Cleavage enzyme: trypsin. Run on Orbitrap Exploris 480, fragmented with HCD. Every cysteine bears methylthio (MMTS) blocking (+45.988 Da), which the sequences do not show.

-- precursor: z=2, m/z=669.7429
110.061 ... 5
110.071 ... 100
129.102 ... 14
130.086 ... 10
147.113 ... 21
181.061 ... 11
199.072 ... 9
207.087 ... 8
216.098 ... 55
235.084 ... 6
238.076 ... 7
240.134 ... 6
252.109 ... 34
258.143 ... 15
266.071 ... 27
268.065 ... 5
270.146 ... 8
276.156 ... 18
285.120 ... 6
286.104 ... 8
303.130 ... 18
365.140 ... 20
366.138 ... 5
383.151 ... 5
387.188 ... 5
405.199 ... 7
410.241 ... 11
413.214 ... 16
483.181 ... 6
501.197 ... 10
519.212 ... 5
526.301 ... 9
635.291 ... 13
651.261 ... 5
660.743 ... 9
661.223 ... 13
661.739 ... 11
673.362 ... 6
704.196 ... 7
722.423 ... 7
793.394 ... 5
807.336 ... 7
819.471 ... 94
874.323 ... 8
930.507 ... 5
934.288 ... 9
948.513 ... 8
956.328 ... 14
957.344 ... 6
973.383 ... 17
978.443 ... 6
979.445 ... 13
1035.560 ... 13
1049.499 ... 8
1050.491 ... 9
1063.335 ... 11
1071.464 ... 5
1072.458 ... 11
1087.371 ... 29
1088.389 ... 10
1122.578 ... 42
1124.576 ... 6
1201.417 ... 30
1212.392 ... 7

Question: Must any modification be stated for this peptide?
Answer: None.

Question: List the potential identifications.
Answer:
- HNMCGDTEEEK, very high, 99%

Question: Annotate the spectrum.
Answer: 110.071 Imm-H, 129.102 y1-H2O, 130.086 y1-NH3, 147.113 y1, 235.084 b2-NH3, 252.109 b2, 258.143 y2-H2O, 276.156 y2, 365.140 b3-H2O, 383.151 b3, 387.188 y3-H2O, 405.199 y3, 635.291 y5, 660.743 precursor-H2O^2+, 661.223 precursor-NH3^2+, 704.196 b6, 807.336 y7, 934.288 b8, 956.328 y8, 1063.335 b9, 1087.371 y9, 1201.417 y10

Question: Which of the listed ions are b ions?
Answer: b2, b3, b6, b8 and b9.

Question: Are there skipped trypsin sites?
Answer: The peptide contains none.